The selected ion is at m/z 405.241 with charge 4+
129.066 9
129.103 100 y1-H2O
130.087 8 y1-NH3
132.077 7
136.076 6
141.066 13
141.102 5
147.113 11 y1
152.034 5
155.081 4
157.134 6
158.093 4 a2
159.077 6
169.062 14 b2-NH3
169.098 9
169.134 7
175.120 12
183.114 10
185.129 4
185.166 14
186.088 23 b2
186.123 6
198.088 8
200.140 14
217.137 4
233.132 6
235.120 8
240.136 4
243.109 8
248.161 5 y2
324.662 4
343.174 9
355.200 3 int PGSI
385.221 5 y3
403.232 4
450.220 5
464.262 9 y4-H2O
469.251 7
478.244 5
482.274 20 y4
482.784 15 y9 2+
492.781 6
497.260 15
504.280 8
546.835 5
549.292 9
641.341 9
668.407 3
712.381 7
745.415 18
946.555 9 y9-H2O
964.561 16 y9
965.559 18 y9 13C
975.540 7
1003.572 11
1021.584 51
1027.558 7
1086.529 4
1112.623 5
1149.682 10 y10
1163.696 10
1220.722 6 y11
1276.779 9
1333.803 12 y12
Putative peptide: GQVLAK[Carbamidomethyl]PGSIKPHTK (0.45); else [Carbamidomethyl]-GQVLAKPGSIKPHTK (0.15)
Localization is not certain.
Observed mass: 1616.935 Da

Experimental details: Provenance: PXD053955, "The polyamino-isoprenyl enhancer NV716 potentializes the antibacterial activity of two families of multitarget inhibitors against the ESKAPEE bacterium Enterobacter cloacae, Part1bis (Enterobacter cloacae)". The origin of the sample is Enterobacter cloacae. Conditions of this sample: strain: ATCC 23355; material: cell lysate; extract: streptavidin enrichment of click-labelled proteins. For digestion, trypsin was used. Spectra from Q Exactive Plus. Note that fragments of known charge are reported as if singly charged.